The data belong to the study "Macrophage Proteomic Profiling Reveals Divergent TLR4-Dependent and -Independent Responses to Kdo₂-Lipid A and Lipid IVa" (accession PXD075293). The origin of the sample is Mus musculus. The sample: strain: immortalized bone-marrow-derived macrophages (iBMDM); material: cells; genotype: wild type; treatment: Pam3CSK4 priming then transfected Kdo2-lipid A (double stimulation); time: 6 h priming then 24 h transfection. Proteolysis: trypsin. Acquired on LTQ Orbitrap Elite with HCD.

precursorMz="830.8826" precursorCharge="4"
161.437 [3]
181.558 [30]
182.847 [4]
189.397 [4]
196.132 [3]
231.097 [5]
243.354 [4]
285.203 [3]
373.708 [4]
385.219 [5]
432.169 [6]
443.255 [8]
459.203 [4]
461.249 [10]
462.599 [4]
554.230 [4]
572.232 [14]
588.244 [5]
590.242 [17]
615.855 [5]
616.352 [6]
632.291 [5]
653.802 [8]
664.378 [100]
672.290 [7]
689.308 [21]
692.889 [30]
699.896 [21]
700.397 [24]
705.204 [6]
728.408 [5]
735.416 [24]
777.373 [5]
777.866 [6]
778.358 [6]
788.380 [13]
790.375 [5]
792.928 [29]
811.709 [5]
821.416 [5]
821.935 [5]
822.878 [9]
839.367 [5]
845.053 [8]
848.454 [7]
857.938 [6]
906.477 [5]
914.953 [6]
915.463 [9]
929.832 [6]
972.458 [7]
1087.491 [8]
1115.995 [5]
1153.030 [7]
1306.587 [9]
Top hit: (+57.02)-GSETSAVVTEEDDDDEDAAPPVIAPRPDHTK [0.40]
Measured neutral mass: 3319.501 Da
Annotation:
| m/z | ion |
|---|---|
| 231.097 | int. ET |
| 385.219 | y3 |
| 432.169 | b4 |
| 443.255 | y12 3+ |
| 461.249 | y8 2+ |
| 572.232 | b6-H2O |
| 590.242 | b6 |
| 615.855 | y11 2+ |
| 616.352 | y11 2+ isotope |
| 664.378 | y12 2+ |
| 689.308 | b7 |
| 699.896 | y13 2+ |
| 700.397 | y13 2+ isotope |
| 735.416 | y14 2+ |
| 788.380 | b8 |
| 792.928 | y15 2+ |
| 845.053 | y23 3+ |
| 848.454 | y16-H2O 2+ |
| 914.953 | y17 2+ |
| 1087.491 | y20 2+ |